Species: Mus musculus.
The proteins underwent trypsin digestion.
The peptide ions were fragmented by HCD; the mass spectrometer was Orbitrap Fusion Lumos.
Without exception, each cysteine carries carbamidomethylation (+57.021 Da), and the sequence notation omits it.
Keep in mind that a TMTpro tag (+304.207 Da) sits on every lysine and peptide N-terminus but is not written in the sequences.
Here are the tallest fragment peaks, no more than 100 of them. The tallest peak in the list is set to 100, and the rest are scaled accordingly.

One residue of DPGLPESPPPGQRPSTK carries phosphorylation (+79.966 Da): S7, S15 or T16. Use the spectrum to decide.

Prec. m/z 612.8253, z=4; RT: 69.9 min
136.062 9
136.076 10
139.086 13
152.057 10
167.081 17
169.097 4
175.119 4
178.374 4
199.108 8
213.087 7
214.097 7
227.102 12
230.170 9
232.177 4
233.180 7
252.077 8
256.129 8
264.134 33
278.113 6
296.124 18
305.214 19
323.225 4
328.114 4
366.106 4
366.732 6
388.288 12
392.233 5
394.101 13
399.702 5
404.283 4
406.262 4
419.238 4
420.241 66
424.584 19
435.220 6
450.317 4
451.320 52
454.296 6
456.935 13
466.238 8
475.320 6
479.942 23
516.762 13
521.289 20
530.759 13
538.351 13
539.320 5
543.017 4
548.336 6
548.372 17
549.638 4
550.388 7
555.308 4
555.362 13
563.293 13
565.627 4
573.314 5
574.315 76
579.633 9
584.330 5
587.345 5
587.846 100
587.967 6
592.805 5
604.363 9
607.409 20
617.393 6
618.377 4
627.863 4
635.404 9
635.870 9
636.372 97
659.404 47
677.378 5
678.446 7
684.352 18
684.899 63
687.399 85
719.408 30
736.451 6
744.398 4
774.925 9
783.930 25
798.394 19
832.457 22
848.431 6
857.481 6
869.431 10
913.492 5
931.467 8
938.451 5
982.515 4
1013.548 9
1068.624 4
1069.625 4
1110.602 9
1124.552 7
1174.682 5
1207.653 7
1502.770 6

Result: site S7, DPGLPES[+79.9663]PPPGQRPSTK. Looking at y8++ at 587.846, y9++ at 636.372 and y10++ at 684.899, the match is with S7, not with S15. Placement on S7 fits y8++ at 587.846, y9++ at 636.372 and y10++ at 684.899; placement on T16 does not.

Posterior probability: 98%
Explained peaks: 199.108 int(PE-CO) | 227.102 int(PE) | 305.214 cleaved tag | 392.233 y8+++ | 394.101 int(PES[+79.9663]) | 420.241 b1 | 424.584 y9+++ | 451.320 y1 | 456.935 y10+++ | 539.320 y7++ | 574.315 b3 | 587.846 y8++ | 587.967 y13+++ | 627.863 y9-NH3++ | 636.372 y9++ | 659.404 a4 | 684.899 y10++ | 687.399 b4 | 719.408 y11-H3PO4++ | 736.451 y4 | 783.930 y12-H3PO4++ | 832.457 y13-H3PO4++ | 913.492 b6 | 982.515 b7-H3PO4 | 1174.682 y8